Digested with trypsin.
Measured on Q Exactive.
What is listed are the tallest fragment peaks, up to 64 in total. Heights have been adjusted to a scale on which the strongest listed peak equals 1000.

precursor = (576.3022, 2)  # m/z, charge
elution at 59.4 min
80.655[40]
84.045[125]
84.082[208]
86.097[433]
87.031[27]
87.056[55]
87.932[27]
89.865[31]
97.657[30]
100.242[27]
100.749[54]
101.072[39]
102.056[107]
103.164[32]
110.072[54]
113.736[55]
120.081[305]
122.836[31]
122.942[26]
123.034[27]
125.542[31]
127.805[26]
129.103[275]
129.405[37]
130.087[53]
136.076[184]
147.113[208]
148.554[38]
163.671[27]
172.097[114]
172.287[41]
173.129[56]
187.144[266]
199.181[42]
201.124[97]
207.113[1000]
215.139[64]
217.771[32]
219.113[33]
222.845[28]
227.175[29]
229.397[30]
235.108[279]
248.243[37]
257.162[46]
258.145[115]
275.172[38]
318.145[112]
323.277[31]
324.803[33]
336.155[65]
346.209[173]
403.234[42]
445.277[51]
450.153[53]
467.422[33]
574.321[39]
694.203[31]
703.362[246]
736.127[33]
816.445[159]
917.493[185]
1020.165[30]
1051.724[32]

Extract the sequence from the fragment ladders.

Precursor (2+) at m/z 576.3022: neutral mass 1150.590 Da.

Beginning at water plus a proton (19.018), read the y ions from the C-terminus:
y1 147.113: +128.095 = K
y2 275.172: +128.059 = Q
y3 346.209: +71.037 = A
y4 445.277: +99.068 = V
y5 574.321: +129.044 = E
y6 703.362: +129.041 = E
y7 816.445: +113.083 = L/I
y8 917.493: +101.048 = T
MH+ exceeds the last y ion by 234.10, corresponding to perhaps A + Y, or F + S, or H + P (order unknown)

b ladder, starting at 1.007 for a proton, read from the N-terminus:
b2 235.108: +234.101 = perhaps A + Y, or F + S, or H + P (order unknown)
b3 336.155: +101.047 = T

Putting the steps together: [234.101 Da]TLEEVAQK. This is not a full sequence. Mass does not tell L from I, so L stands for either.

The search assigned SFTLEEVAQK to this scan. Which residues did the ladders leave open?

234.101 Da is SF, whose residues add up to 234.100.
Whole peptide: calculated 1150.587 Da, measured 1150.590.

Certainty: very high
Fragment matches: 207.11 -> a2 | 86.10 -> Imm-L/I | 120.08 -> Imm-F | 235.11 -> b2 | 129.10 -> y1-H2O | 187.14 -> internal-TL-CO | 703.36 -> y6 | 84.08 -> Imm-K-NH3 | 147.11 -> y1 | 917.49 -> y8 | 346.21 -> y3 | 816.45 -> y7 | 84.05 -> Imm-E-H2O | 258.15 -> y2-NH3 | 318.15 -> b3-H2O | 102.06 -> Imm-E | 336.16 -> b3 | 215.14 -> internal-TL | 130.09 -> y1-NH3 | 445.28 -> y4 | 257.16 -> y2-H2O | 101.07 -> Imm-Q | 574.32 -> y5 | 275.17 -> y2